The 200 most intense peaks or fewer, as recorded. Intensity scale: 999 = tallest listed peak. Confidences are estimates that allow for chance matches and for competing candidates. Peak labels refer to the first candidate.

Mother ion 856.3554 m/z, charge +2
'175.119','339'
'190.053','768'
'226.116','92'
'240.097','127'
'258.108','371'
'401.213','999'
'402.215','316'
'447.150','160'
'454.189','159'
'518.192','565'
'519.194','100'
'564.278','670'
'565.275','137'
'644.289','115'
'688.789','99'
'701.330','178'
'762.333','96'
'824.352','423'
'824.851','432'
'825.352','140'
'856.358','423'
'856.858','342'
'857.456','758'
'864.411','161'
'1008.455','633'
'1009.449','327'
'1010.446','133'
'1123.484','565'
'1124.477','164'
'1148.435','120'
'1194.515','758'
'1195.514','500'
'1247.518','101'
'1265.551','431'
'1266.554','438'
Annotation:
175.119 → y1 +R
401.213 → y3 +PE
564.278 → y4 +Y
701.330 → y5 +H
864.411 → y6 +Y
1008.455 → y8 +GS
1123.484 → y9 +D
1194.515 → y10 +A
1265.551 → y11 +A
190.053 → b1 +(+42.01)-M(+15.99)
447.150 → b3 +EQ
518.192 → b4 +A
1148.435 → b10
688.789 → y12-17^2
454.189 → b4-64
824.352 → parent-64^2
856.358 → parent^2
240.097 → int(EQ-18)
258.108 → int(EQ)
402.215 → y3 iso1
519.194 → b4 iso1
824.851 → parent-64^2 iso1
825.352 → parent-64^2 iso2
856.858 → parent^2 iso1
1195.514 → y10 iso1
1266.554 → y11 iso1
Best hit: (+42.01)-M(+15.99)EQAADGSYHYPER, confident, 99%
Calculated monoisotopic mass: 1710.6944 Da
Mass error: +1.1 ppm
Bonds covered: 10 of 13
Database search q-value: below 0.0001
Protein: GMP synthase (glutamine-hydrolyzing) (A0A7M7QSJ6)
Residues whose order the peaks leave open: E2-Q3, G7-S8, P12-E13

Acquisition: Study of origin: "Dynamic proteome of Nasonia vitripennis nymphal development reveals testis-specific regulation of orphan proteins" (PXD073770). Species of origin: Nasonia vitripennis. Tissues crushed in liquid nitrogen, lysed in PBS with 0.1% SDS and protease inhibitors; 15 µg short-run SDS-PAGE, single band in-gel reduced, alkylated, trypsin-digested; label-free nanoLC-MS/MS on Q Exactive HF. Proteolytic enzyme: trypsin. The measurements were made on Q Exactive HF.